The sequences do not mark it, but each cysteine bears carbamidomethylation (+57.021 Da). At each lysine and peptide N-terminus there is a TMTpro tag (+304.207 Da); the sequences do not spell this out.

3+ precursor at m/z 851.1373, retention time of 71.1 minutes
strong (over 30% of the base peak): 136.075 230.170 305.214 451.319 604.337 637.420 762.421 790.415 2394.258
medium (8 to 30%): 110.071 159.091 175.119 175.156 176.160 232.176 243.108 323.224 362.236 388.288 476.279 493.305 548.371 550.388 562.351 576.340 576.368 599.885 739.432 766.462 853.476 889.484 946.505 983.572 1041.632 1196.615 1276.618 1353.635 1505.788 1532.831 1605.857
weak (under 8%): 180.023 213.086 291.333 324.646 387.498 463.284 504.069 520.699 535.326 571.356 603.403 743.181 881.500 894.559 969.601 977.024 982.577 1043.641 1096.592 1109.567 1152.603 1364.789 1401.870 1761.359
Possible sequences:
1. GNQWVGYEDKESVK, probability 0.99
Modifications: only the fixed ones
Elemental formula: C96[13C]21H182N22[15N]6O34
Precursor mass error: +0.0 ppm
Matched intensity: 47%
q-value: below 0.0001
Source protein: Chitinase-3-like protein 1 (Chi3l1, Q61362)
Observed mass: 2550.390 Da
What each peak is: imm. Y at 136.075 | imm. W at 159.091 | cleaved tag at 305.214 | b(1)+ at 362.236 | y(1)+ at 451.319 | b(2)+ at 476.279 | y(2)+ at 550.388 | a(3)+ at 576.340 | y(5)++ at 599.885 | b(3)+ at 604.337 | y(3)+ at 637.420 | a(4)+ at 762.421 | y(4)+ at 766.462 | b(4)+ at 790.415 | y(10)++ at 881.500 | b(5)+ at 889.484 | b(6)+ at 946.505 | b(7)+ at 1109.567 | b(9)+ at 1353.635

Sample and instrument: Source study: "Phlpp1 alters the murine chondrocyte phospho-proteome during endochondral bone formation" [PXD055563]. Sample: Mus musculus. Recorded for this sample: material: chondrocytes; extract: total protein (unenriched); fraction: 05. Protease for the digest: trypsin. Tandem mass spectra were obtained on Orbitrap Fusion Lumos.